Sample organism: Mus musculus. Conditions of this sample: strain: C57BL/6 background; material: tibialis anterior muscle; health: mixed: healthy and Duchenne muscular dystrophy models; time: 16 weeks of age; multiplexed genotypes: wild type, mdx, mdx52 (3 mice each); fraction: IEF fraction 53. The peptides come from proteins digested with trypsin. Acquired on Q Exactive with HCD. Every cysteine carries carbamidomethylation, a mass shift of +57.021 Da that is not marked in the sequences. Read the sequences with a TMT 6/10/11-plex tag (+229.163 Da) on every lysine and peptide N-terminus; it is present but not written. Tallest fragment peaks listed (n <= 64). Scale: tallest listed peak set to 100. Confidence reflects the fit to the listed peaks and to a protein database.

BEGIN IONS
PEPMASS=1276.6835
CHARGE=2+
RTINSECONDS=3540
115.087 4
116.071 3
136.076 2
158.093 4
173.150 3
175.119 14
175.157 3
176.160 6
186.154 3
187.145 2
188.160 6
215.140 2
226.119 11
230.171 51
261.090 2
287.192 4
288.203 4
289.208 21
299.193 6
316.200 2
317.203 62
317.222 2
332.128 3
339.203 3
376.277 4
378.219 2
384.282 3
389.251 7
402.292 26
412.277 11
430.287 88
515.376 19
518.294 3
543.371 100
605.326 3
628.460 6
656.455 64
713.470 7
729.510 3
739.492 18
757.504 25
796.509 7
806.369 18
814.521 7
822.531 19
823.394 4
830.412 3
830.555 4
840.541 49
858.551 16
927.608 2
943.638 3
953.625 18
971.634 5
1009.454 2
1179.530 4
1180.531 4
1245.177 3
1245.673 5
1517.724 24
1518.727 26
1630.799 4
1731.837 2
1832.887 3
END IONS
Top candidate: SLLLTTIPQIGSM(ox)EW(diox)SETLR (favoured); SLLLTTIP(ox)QIGSMEW(diox)SETLR (outside chance)
From protein: S-methyl-5'-thioadenosine phosphorylase (Mtap, Q9CQ65) | Residues: 249-268 | Observed mass: 2551.352 Da
Ions assigned under the best match:
175.119: y1 +R
288.203: y2 +L
389.251: y3 +T
518.294: y4 +E
605.326: y5 +S
823.394: y6 +W(diox)
317.203: b1 +S
430.287: b2 +L
543.371: b3 +L
656.455: b4 +L
757.504: b5 +T
858.551: b6 +T
971.634: b7 +I
158.093: y1-17
806.369: y6-17
1179.530: y10-64
1517.724: y13-64
1630.799: y14-64
412.277: b2-18
739.492: b5-18
840.541: b6-18
953.625: b7-18
289.208: a1
402.292: a2
515.376: a3
628.460: a4
729.510: a5
830.555: a6
943.638: a7
187.145: internal LT-28
215.140: internal LT
226.119: internal PQ
339.203: internal IPQ
230.171: intact tag
1180.531: y10-64 M+1
1518.727: y13-64 M+1